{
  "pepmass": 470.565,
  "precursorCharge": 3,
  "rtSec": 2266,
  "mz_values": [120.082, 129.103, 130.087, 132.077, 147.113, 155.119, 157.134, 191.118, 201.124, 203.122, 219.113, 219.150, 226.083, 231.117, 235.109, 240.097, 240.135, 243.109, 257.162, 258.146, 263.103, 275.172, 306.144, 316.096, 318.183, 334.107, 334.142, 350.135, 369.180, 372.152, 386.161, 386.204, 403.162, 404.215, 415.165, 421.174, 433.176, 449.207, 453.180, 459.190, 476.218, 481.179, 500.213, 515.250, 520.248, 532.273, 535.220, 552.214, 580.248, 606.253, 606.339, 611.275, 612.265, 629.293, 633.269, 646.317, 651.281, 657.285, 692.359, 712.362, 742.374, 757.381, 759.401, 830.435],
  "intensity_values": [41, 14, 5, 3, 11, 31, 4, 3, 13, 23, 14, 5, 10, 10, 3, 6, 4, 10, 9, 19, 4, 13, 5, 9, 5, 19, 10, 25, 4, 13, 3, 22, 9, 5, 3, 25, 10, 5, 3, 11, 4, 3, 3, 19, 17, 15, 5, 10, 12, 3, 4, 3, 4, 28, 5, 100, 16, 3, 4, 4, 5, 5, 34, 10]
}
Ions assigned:
| m/z | ion |
|---|---|
| 147.113 | y1 |
| 275.172 | y2 |
| 404.215 | y3 |
| 532.273 | y4 |
| 646.317 | y5 |
| 759.401 | y6 |
| 830.435 | y7 |
| 231.117 | b2 |
| 433.176 | b4 |
| 580.248 | b5 |
| 651.281 | b6 |
| 129.103 | y1-H2O |
| 130.087 | y1-NH3 |
| 257.162 | y2-H2O |
| 258.146 | y2-NH3 |
| 386.204 | y3-H2O |
| 515.250 | y4-NH3 |
| 629.293 | y5-NH3 |
| 742.374 | y6-NH3 |
| 415.165 | b4-H2O |
| 633.269 | b6-H2O |
| 203.122 | a2 |
| 191.118 | internal-FA-CO |
| 219.113 | internal-FA |
| 235.109 | internal-DF-CO |
| 243.109 | internal-NQ |
| 263.103 | internal-DF |
| 316.096 | internal-MSD-H2O |
| 334.107 | internal-MSD |
| 334.142 | internal-DFA |
| 350.135 | internal-SDF |
| 372.152 | internal-NQE |
| 421.174 | internal-SDFA |
| 481.179 | internal-MSDF |
| 500.213 | internal-NQEQ |
| 120.082 | immonium F |
Peptide matches:
#1 VMSDFAINQEQK (99%)
Theoretical neutral mass: 1408.6657 Da
Intensity explained: 75%
Protein match: Small ribosomal subunit protein mS39 (PTCD3, Q96EY7)
Position in protein: 649-660
Protein's organism: Homo sapiens
Observed mass: 1408.673 Da

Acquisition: The sample derives from Homo sapiens. Protein cleavage by trypsin. Fragmentation was done with HCD.